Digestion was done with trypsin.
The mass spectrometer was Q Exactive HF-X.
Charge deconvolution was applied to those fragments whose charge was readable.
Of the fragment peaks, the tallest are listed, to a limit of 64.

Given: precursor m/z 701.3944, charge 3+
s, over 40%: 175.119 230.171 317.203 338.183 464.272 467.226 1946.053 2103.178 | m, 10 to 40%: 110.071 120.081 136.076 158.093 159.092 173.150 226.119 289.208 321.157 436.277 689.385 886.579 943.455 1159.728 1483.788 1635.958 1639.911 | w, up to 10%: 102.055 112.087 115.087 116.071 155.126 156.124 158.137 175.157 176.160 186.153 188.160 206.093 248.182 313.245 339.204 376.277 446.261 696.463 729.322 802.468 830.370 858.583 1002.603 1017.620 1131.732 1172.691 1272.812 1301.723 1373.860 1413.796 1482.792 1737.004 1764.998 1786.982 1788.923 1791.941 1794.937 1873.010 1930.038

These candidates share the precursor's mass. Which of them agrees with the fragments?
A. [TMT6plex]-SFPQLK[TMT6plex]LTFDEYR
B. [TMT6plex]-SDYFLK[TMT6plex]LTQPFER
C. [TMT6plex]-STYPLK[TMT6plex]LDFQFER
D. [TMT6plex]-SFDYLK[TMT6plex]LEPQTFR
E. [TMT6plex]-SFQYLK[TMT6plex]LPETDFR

Best fit: A

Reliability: confident
Peak annotations: 102.055 -> imm. E, 112.087 -> imm. R-NH3, 120.081 -> imm. F, 136.076 -> imm. Y, 158.093 -> y1-NH3, 175.119 -> y1, 226.119 -> internal-PQ, 230.171 -> tag ion, 289.208 -> a1, 317.203 -> b1, 321.157 -> y2-NH3, 338.183 -> y2, 339.204 -> internal-PQL, 436.277 -> a2, 446.261 -> b2-H2O, 464.272 -> b2, 467.226 -> y3, 689.385 -> b4, 696.463 -> internal-PQLK[TMT6plex], 729.322 -> y5, 802.468 -> b5, 830.370 -> y6, 943.455 -> y7, 1131.732 -> a6, 1159.728 -> b6, 1272.812 -> b7, 1373.860 -> b8, 1413.796 -> y9, 1635.958 -> b10, 1737.004 -> a11, 1764.998 -> b11